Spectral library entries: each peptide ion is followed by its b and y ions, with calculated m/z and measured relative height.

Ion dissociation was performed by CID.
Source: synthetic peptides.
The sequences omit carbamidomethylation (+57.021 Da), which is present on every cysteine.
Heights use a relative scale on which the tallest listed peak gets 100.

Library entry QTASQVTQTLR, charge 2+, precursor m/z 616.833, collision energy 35
175.119 4 y1
230.114 15 b2
288.203 18 y2
301.151 4 b3
388.183 7 b4
389.251 70 y3
423.246 5 y7++
466.762 21 y8++
502.280 8 y9++
516.241 10 b5
517.309 53 y4
552.804 4 y10++
716.357 7 b7
717.425 100 y6
844.416 11 b8
845.484 34 y7
932.516 36 y8
945.464 3 b9
1003.553 40 y9
1058.548 7 b10
1104.601 1 y10

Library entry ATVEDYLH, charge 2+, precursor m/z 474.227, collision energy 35
156.077 6 y1
173.092 24 b2
269.161 2 y2
272.160 2 b3
388.185 95 y6++
401.203 13 b4
432.224 8 y3
438.709 13 y7++
516.230 4 b5
547.251 32 y4
676.294 83 y5
775.362 100 y6
792.377 4 b7
876.410 1 y7

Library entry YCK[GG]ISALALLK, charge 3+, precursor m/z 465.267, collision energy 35
147.113 4 y1
222.663 2 y4++
260.197 8 y2
279.205 11 y5++
283.623 3 b3++
314.723 4 y6++
324.101 21 b2
340.165 80 b4++
358.239 47 y7++
373.281 27 y3
383.681 25 b5++
414.781 6 y8++
419.200 47 b6++
444.318 100 y4
475.742 23 b7++
511.260 12 b8++
535.850 30 y9++
557.402 83 y5
566.239 12 b3
567.802 16 b9++
615.866 7 y10++
624.344 7 b10++
628.439 61 y6
679.323 31 b4
715.471 95 y7
766.355 6 b5
828.555 2 y8
837.392 11 b6
1021.514 1 b8

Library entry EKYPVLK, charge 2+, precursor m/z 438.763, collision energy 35
147.113 12 y1
228.663 2 y4++
258.145 3 b2
259.634 2 b4++
260.197 8 y2
310.194 2 y5++
359.265 3 y3
365.710 5 b6++
374.242 37 y6++
421.208 24 b3
456.318 56 y4
617.329 2 b5
619.381 100 y5
730.413 10 b6
747.476 1 y6

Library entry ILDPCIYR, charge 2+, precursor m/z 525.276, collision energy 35
227.175 29 b2
338.182 4 y2
342.202 46 b3
354.679 11 y5++
412.192 26 y6++
451.266 1 y3
468.734 4 y7++
611.297 1 y4
708.350 75 y5
712.370 3 b6
823.377 100 y6
875.433 2 b7
936.461 5 y7

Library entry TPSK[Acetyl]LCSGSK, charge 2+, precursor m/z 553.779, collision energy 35
199.108 9 b2
234.145 2 y2
286.140 2 b3
291.166 5 y3
378.198 12 y4
411.213 3 y7++
437.210 1 b8++
454.729 36 y8++
456.245 10 b4
480.726 1 b9++
503.255 100 y9++
538.229 35 y5
569.329 5 b5
651.313 60 y6
729.360 4 b6
816.392 1 b7
821.419 17 y7
873.413 1 b8
908.451 38 y8
960.445 3 b9
1005.503 2 y9

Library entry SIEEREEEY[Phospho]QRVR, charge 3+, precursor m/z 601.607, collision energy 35
175.119 4 y1
201.123 7 b2
215.648 7 y3++
274.187 6 y2
279.677 6 y4++
330.166 2 b3
372.680 2 b6++
401.192 25 y5++
430.288 5 y3
437.201 2 b7++
459.209 9 b4
465.713 25 y6++
501.722 5 b8++
530.235 14 y7++
558.347 17 y4
594.756 2 y8++
615.310 4 b5
672.806 24 y9++
737.328 19 y10++
744.352 35 b6
765.317 23 b11++
801.377 21 y5
801.849 100 y11++
814.851 17 b12++
858.391 2 y12++
873.395 14 b7
930.419 3 y6
1002.437 12 b8
1059.462 1 y7
1245.467 2 b9
1373.526 2 b10

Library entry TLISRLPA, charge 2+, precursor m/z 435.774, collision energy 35
187.108 62 y2
215.139 46 b2
300.192 3 y3
328.223 20 b3
385.250 3 y7++
391.250 5 b7++
415.255 2 b4
456.293 4 y4
543.325 36 y5
571.356 4 b5
656.409 100 y6
684.440 25 b6

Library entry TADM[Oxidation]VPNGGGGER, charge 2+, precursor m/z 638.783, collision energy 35
288.119 1 b3
418.204 2 y4
435.154 6 b4
475.226 2 y5
495.227 2 y10++
532.247 4 y6
534.223 36 b5
552.741 15 y11++
588.259 1 y12++
646.290 2 y7
743.343 100 y8
745.319 3 b7
842.411 9 y9
989.447 2 y10
1102.447 2 b12
1104.474 2 y11

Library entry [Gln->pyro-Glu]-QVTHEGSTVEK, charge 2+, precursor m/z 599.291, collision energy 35
211.108 4 b2
276.155 14 y2
312.155 2 b3
375.224 6 y3
443.717 76 y8++
449.214 42 b4
476.271 10 y4
494.241 35 y9++
543.775 1 y10++
563.304 10 y5
578.257 66 b5
620.325 100 y6
635.278 14 b6
722.310 10 b7
749.368 81 y7
823.358 10 b8
886.427 15 y8
922.427 15 b9
987.474 2 y9
1051.469 58 b10